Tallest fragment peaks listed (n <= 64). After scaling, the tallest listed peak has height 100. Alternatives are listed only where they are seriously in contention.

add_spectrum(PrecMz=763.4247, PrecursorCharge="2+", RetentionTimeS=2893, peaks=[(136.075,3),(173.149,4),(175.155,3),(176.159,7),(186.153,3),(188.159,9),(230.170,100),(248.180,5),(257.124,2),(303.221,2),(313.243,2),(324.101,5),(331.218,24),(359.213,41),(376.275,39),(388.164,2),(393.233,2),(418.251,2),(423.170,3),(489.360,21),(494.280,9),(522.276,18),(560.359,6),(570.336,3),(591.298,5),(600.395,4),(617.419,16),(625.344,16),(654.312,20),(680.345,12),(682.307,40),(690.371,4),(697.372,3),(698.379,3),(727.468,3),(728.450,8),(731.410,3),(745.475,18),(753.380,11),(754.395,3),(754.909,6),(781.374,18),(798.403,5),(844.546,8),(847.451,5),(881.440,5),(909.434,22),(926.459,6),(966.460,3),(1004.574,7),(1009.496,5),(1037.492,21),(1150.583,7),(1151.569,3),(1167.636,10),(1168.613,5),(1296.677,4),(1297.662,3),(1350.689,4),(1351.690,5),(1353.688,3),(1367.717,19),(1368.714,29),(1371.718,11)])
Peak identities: y1 +K(tmt) (376.275); y2 +L (489.360); y3 +Q (617.419); y4 +Q (745.475); y5 +V (844.546); y6 +C(cam) (1004.574); y7 +Y (1167.636); b1 +(tmt)-E (359.213); b2 +Y (522.276); b3 +C(cam) (682.307); b4 +V (781.374); b5 +Q (909.434); b6 +Q (1037.492); b7 +L (1150.583); y3-NH3 (600.395); y4-H2O (727.468); y4-NH3 (728.450); a1 (331.218); a2 (494.280); a3 (654.312); a4 (753.380); a5 (881.440); a6 (1009.496); parent-NH3^2 (754.909); internal-QQ (257.124); internal-YC(cam) (324.101); internal-C(cam)VQ (388.164); internal-YC(cam)V (423.170); Imm-Y (136.075); intact tag (230.170)
Best candidate: (tmt)-EYC(cam)VQQLK(tmt)
Reliability: very strong, 99%
Next best: -
Intensity explained: 71%
Cleavages seen: 7 of 7
Neutral mass: 1524.835 Da
Specificity: one end was not made by the enzyme
Order not shown by the fragments: none

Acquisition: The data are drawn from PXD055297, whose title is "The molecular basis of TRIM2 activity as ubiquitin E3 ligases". The study covers Homo sapiens and Mus musculus. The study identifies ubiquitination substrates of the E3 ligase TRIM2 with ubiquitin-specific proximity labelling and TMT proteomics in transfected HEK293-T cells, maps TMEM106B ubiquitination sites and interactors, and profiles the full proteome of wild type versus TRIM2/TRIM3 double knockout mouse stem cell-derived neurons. Experimental condition: method: TMT isobaric labelling, high pH reversed-phase fractionation, nanoLC-MS/MS DDA; fraction: fraction 11. The protein sample was treated with trypsin for digestion. The fragmentation method was HCD.